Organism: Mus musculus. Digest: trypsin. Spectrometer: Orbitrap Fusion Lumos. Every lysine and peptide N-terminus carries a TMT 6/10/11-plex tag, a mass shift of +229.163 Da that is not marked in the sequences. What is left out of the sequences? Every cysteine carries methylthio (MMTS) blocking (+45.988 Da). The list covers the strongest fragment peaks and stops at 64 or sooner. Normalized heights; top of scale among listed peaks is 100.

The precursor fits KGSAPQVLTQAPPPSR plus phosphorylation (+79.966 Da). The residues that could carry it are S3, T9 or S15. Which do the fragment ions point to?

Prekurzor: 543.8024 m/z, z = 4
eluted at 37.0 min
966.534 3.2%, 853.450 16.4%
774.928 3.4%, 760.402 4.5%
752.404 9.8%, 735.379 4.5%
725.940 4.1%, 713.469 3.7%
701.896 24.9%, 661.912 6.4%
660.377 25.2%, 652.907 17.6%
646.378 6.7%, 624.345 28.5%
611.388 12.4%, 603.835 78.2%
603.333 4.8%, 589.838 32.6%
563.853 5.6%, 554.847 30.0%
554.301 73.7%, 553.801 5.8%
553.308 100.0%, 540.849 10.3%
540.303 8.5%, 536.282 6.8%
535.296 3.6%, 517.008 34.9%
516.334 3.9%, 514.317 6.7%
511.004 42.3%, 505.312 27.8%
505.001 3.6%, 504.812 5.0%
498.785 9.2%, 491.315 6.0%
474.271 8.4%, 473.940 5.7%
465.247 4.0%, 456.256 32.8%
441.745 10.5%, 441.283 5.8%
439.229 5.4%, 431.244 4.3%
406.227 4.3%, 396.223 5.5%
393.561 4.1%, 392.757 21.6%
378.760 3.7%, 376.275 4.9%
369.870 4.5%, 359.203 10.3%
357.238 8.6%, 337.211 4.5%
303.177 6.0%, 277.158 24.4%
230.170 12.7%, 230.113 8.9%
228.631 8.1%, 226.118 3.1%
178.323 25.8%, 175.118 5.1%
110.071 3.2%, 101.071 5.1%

Take b6++ at 554.301, b7++ at 603.835 and b8++ at 660.377: this evidence fits S3 and not T9. The modification must be on S3, not on S15, to fit y5 at 553.308, b6++ at 554.301 and b7++ at 603.835. Modified at S3: KGS(+79.97)APQVLTQAPPPSR.

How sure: 0.99
Explained peaks:
553.308: y5
603.835: b7++
554.301: b6++
456.256: y4
554.847: b7-H3PO4++
624.345: y6
505.312: b6-H3PO4++
660.377: b8++
701.896: b9-H2O++
277.158: y5++
392.757: b4-H3PO4++
853.450: y8
230.170: intact tag
611.388: b8-H3PO4++
441.745: b4++
359.203: y3
752.404: y7
230.113: internal TQ
357.238: b3-H3PO4++
228.631: y4++
536.282: y5-NH3
661.912: b9-H3PO4++
441.283: b5-H3PO4++
396.223: internal APQV
439.229: y4-NH3
175.118: y1
101.071: immonium Q
735.379: y7-NH3
406.227: b3++
725.940: b10-H3PO4++
713.469: b3-H3PO4
535.296: y5-H2O
774.928: b10++
966.534: y9
226.118: internal PQ